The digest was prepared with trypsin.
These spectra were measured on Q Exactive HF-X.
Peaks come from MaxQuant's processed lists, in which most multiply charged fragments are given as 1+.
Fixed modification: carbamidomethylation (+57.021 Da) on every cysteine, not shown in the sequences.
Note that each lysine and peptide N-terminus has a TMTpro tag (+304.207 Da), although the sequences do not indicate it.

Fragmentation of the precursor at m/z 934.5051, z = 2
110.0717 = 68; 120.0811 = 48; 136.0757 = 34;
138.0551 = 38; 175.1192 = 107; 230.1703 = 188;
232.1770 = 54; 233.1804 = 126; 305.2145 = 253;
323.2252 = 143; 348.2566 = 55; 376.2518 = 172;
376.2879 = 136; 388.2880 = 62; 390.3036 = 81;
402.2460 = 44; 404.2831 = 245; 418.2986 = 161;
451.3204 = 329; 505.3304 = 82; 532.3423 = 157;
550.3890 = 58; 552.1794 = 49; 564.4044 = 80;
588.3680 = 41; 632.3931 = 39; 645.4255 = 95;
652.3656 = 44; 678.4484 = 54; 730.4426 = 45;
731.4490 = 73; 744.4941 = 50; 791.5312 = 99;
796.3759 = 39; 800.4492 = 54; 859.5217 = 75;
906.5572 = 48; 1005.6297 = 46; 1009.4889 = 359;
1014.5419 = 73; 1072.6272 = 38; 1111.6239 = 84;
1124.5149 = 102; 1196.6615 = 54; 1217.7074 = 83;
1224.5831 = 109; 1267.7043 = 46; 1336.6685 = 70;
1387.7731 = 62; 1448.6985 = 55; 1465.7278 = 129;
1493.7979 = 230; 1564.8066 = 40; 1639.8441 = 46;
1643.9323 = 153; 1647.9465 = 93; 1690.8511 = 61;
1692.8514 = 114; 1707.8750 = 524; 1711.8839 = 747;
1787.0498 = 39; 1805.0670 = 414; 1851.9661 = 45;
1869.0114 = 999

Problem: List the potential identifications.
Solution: VQLVDNVYCIGQR
Confidence: confident, 99%

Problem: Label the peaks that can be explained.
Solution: 136.08 immonium Y; 175.12 y1; 305.21 whole tag; 376.29 a1; 404.28 b1; 532.34 b2; 645.43 b3; 744.49 b4; 796.38 y6; 859.52 b5; 1009.49 y8; 1072.63 b7; 1124.51 y9; 1336.67 y11

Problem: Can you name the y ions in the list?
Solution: y1, y6, y8, y9 and y11.

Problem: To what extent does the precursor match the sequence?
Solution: Theoretical m/z = 934.5046, thus error = +0.5 ppm.